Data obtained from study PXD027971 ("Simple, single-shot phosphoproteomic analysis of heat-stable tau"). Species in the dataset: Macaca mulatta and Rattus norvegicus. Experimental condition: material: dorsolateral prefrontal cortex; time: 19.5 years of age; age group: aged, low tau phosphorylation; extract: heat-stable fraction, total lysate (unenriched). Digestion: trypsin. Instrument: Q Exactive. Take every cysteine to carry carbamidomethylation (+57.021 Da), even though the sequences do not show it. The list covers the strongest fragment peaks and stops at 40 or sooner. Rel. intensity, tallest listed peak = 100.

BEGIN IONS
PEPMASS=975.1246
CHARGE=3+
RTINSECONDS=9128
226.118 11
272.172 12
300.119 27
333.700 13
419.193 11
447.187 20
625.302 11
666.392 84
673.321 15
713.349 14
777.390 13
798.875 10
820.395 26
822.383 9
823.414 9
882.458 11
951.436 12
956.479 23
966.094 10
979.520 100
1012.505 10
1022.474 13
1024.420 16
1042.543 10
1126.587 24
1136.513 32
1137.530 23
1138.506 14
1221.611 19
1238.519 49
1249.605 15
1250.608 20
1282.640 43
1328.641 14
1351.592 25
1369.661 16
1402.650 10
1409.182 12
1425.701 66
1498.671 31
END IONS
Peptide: KTSFDQDSDVDIFPSDFPSEPPSLPR (0.90)
Molecular formula: C130H191N31O46
Calculated mass: 2922.3559 Da
Error: -1.4 ppm
Matched intensity: 56%
Cleavages seen: 10 of 25
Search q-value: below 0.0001
Protein's organism: Macaca mulatta
Observed mass: 2922.352 Da
Annotation:
y9 979.520
y6 666.392
y13 1425.701
b11 1238.519
b13 1498.671
internal PSD 300.119
b12 1351.592
y10 1126.587
internal FPSD 447.187
b9 1024.420
y12 1328.641
y13(2+) 713.349
y6(2+) 333.700
y2 272.172
y8 882.458